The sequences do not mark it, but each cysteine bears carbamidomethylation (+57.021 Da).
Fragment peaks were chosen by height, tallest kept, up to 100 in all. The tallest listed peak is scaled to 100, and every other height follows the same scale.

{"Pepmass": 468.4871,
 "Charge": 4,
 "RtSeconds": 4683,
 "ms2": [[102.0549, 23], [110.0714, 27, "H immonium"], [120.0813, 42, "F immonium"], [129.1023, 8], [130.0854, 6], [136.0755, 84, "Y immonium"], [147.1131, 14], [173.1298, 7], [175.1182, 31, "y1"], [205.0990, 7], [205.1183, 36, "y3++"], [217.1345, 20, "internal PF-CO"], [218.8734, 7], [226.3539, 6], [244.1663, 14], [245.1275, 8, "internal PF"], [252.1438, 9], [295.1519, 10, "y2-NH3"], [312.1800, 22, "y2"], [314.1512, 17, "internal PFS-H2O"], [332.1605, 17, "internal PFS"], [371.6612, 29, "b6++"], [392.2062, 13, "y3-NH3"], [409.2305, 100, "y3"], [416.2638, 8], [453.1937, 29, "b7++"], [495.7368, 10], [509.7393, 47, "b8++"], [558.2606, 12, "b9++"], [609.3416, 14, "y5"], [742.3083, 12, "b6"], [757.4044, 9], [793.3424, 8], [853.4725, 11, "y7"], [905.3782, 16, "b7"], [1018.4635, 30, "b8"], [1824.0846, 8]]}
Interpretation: PQDTYHYLPFSLPHR
Reliability: firm, 99%
Modifications: none
Elemental formula: C88H123N23O23
Calculated mass: 1869.9162 Da
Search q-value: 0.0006
Source protein: Clusterin (CLU, P10909)
Residues: 200-214
Neutral mass: 1869.919 Da

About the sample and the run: Sample species: Homo sapiens. Protease for the digest: trypsin. Frag. method: HCD.